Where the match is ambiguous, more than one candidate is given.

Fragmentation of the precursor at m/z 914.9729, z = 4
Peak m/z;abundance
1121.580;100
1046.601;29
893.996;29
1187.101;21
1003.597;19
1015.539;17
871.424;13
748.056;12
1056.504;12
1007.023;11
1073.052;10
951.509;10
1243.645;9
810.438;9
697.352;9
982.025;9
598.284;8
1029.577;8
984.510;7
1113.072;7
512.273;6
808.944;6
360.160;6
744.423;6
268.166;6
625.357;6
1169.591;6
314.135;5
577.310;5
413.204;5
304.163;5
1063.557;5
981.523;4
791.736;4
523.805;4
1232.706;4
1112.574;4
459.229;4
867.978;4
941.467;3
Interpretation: ANPTDVVLMDILMPDQDGLESILALRQEFPSAR picked at isotope +2, probability 0.90
Modifications: none
Matched intensity: 73%
Backbone bonds with an ion: 14 of 32
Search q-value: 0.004
Source protein: Signal transduction response regulator, receiver domain (NITINOP_1102, A0A0S4KRW6)
Position in protein: 43-75
Measured neutral mass: 3655.862 Da (M+2 peak)
Interpreted peaks:
internal PTD	314.14
internal LMD	360.16
internal PTDV	413.20
internal VLMD	459.23
internal PTDVV	512.27
y5	577.31
b6	598.28
internal PTDVVL	625.36
b7	697.35
y13^2+	744.42
y20^3+	748.06
y21^3+	791.74
y14^2+	808.94
b8	810.44
y16^2+	894.00
y17^2+	951.51
y18-NH3^2+	1007.02
y18^2+	1015.54
b10	1056.50
y19^2+	1073.05
y20-H2O^2+	1112.57
y20-NH3^2+	1113.07
y20^2+	1121.58
b11	1169.59
y21^2+	1187.10
y22^2+	1243.65

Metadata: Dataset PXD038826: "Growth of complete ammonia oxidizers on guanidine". Species sampled: Candidatus Nitrospira inopinata. Digestion: trypsin. MS2 spectra: HCD, acquired on Q Exactive HF.